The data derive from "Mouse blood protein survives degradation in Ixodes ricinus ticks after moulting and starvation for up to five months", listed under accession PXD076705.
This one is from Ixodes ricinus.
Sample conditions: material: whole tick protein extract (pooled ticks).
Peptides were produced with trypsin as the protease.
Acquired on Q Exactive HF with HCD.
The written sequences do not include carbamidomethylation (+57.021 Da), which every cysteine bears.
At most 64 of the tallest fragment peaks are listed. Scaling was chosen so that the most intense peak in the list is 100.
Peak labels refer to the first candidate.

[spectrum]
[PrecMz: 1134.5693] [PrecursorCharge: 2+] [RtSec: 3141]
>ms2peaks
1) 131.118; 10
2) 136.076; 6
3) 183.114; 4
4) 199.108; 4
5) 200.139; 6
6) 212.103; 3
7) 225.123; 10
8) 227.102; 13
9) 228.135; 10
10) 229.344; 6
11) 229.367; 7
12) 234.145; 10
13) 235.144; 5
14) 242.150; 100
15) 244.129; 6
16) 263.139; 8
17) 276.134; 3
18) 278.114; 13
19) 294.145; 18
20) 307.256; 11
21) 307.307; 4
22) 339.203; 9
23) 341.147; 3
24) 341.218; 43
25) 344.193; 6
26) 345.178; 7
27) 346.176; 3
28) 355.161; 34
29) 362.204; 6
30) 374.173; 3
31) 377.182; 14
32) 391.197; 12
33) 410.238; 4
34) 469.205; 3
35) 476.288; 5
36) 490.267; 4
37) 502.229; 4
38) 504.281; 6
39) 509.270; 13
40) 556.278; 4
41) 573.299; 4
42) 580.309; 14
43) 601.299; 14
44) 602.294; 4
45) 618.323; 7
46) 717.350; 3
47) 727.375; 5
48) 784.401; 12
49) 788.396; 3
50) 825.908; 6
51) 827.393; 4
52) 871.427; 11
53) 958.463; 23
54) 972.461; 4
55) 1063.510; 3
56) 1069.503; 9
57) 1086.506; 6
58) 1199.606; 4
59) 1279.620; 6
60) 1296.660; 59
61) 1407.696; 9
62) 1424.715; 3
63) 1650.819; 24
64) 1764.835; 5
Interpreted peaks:
  234.145 y2 +SK
  362.204 y3 +Q
  509.270 y4 +F
  580.309 y5 +A
  727.375 y6 +F
  784.401 y7 +G
  871.427 y8 +S
  958.463 y9 +S
  1199.606 y11 +LQ
  1296.660 y12 +P
  1424.715 y13 +Q
  1650.819 y15 +PE
  825.908 y15++
  242.150 b2 +IQ
  341.218 b3 +V
  504.281 b4 +Y
  618.323 b5 +N
  344.193 y3-H2O
  345.178 y3-NH3
  1069.503 y10-NH3
  1279.620 y12-NH3
  1407.696 y13-NH3
  225.123 b2-NH3
  601.299 b5-NH3
  827.393 b7-NH3
  476.288 a4
  199.108 internal PE-CO
  200.139 internal QV-CO
  212.103 internal NP
  227.102 internal PE
  228.135 internal QV
  235.144 internal VY-CO
  263.139 internal VY
  276.134 internal FQ
  278.114 internal YN
  339.203 internal QPL
  341.147 internal NPE
  355.161 internal PEQ
  377.182 internal VYN
  391.197 internal QVY
  469.205 internal NPEQ
  136.076 imm Y
Top candidate: IQVYNPEQPLQSSGFAFQSK - 50% / LQVYNPEQPLQSSGFAFQSK - 50%